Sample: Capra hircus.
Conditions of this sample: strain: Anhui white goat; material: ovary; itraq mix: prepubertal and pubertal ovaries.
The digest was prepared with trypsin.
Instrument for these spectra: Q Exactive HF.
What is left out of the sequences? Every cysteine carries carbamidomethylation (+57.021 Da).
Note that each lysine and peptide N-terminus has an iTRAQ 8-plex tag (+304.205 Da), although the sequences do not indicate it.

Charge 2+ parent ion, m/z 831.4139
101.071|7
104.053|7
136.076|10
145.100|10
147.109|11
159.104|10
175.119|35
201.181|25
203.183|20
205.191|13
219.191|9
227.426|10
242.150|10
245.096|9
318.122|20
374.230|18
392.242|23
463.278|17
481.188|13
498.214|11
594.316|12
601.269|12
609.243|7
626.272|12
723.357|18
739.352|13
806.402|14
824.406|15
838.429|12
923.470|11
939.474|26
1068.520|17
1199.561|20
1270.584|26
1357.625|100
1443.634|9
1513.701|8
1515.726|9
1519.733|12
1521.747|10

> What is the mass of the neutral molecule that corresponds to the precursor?
Subtract 1.00728 from the m/z and multiply the result by 2: 1660.813 Da.

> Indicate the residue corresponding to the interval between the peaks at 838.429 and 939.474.
The gap comes to 101.045. The residue that fits is threonine (T), residue mass 101.048.

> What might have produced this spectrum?
SAMETVLQYCR
How sure: 0.99

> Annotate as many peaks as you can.
y1	175.119
y7	939.474
y10	1270.584
b1	392.242
y9	1199.561
y2-NH3	318.122
b4	723.357
y8	1068.520
b2	463.278
b5	824.406
b5-H2O	806.402
y3-NH3	481.188
y5	739.352
y6	838.429
y4	626.272
b3	594.316
y3	498.214
b6	923.470
internal-LQ	242.150
imm Y	136.076
imm Q	101.071
y4-NH3	609.243
imm M	104.053

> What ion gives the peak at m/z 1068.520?
Peak m/z 1068.520 -> y8: the last 8 residues (ETVLQYCR), charge 1+.